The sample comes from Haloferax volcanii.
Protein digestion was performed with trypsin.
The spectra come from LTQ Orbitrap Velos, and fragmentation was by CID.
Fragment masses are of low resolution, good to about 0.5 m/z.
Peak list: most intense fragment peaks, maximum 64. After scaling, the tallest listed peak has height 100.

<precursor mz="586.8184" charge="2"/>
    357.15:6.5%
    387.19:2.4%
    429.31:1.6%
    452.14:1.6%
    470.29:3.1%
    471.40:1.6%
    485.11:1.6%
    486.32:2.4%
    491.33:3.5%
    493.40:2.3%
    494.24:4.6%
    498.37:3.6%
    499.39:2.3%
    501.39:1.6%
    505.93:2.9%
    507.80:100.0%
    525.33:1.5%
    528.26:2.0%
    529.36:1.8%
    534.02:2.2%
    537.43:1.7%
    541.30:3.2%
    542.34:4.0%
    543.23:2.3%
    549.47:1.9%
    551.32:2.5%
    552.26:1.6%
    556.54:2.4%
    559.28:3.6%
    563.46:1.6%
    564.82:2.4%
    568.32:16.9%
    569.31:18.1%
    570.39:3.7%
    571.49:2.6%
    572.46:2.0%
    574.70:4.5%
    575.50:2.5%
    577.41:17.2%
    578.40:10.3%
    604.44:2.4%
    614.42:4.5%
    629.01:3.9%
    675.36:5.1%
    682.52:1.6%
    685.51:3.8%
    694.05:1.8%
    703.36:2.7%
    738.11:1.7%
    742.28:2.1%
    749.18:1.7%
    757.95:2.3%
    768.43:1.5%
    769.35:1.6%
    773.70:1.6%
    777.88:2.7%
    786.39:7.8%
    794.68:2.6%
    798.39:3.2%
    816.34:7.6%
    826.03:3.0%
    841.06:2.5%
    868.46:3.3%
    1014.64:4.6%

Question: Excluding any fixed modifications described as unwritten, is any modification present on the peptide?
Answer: Nope.

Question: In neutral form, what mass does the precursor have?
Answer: Mass (neutral) 1171.622 Da, computed as (m/z − 1.00728) × 2.

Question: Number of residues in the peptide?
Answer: Number of residues: 11.

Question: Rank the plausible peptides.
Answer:
  SAPEIAIWSAK | very high, 99%

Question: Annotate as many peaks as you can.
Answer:
y(9)++: 507.80
b(6): 569.31
a(4): 357.15
y(6): 675.36
y(9): 1014.64
b(6) isotope: 570.39
b(5): 498.37
y(4): 491.33
b(8): 868.46
a(6): 541.30
a(5): 470.29
b(6)-H2O: 551.32
y(5): 604.44

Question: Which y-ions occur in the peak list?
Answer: y4, y5, y6 and y9.

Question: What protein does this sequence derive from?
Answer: TrmB family transcriptional regulator (JK351_09045, A0A8T5CBI9), residues 222 to 232.

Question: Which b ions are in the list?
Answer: b5, b6 and b8.

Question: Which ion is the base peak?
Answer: m/z: 507.80 | Ion: y(9)++ | Description: the last 9 residues (PEIAIWSAK), charge 2+